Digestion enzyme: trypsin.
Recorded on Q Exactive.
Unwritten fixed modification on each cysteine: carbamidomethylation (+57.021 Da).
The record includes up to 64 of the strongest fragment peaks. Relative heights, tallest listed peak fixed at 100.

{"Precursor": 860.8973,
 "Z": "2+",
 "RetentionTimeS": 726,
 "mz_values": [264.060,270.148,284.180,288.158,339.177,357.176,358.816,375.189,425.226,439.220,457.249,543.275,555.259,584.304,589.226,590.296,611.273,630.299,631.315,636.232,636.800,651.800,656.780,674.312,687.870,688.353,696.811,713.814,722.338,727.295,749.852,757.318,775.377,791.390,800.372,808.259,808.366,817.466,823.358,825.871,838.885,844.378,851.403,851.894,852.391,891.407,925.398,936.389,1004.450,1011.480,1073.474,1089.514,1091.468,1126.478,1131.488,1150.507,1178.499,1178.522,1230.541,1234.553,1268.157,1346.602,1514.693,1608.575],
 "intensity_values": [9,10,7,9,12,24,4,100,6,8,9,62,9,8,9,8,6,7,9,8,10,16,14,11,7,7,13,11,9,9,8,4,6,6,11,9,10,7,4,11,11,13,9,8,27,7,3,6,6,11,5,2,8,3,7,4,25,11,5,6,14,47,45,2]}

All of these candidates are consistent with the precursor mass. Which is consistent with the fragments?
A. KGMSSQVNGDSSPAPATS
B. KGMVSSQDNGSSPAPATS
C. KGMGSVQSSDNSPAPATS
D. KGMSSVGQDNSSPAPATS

It is D, KGMSSVGQDNSSPAPATS. How many b and y ions match? 11 for A, 12 for B, 11 for C and 14 for D.

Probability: 99%
Annotated peaks:
* 357.176 = y(4)-H2O
* 375.189 = y(4)
* 543.275 = y(6)
* 590.296 = b(6)
* 630.299 = y(7)
* 713.814 = b(15)-NH3++
* 722.338 = b(15)++
* 775.377 = b(8)
* 808.366 = b(17)++
* 851.894 = parent-H2O++
* 852.391 = parent-NH3++
* 1004.450 = b(10)
* 1073.474 = b(11)-H2O
* 1091.468 = b(11)
* 1131.488 = y(12)
* 1178.522 = b(12)
* 1230.541 = y(13)
* 1346.602 = b(14)
* 1514.693 = b(16)